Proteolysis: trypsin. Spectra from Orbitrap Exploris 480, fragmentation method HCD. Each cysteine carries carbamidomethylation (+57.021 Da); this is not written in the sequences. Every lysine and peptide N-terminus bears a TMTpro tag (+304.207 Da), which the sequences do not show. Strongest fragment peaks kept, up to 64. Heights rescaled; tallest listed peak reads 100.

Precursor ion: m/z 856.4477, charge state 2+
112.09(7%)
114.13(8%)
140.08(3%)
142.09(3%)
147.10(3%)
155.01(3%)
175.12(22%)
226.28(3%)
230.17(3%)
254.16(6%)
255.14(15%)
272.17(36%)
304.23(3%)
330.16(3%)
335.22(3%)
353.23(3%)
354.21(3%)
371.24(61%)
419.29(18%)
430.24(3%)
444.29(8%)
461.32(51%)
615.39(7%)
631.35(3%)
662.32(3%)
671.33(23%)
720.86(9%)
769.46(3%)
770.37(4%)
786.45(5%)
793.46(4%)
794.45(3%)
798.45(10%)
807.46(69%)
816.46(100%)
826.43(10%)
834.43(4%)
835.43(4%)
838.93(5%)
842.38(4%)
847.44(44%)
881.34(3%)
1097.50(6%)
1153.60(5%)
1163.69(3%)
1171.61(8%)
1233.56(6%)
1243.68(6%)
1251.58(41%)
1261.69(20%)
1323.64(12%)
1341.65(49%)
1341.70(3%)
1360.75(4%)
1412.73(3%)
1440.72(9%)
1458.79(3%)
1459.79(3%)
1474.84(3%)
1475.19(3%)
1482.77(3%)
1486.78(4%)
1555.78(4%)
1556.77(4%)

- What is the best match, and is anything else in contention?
  RPGPGTLY(+79.97)DVPR
Probability: 90%
Next best: RPGPGT(+79.97)LYDVPR (5%)
These differ only in where the modification sits.

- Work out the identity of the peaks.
  807.46: prec-H3PO4++
371.24: y3
461.32: b1
1341.65: b9
847.44: prec-H2O++
1251.58: y11
272.17: y2
671.33: b9++
175.12: y1
255.14: y2-NH3
1323.64: b9-H2O
1440.72: b10
720.86: b10++
112.09: imm R-NH3
615.39: b3
254.16: y2-H2O
1233.56: y11-H2O
1097.50: y9
842.38: y6
662.32: b9-H2O++
353.23: y3-H2O
354.21: y3-NH3
1412.73: a10
769.46: b5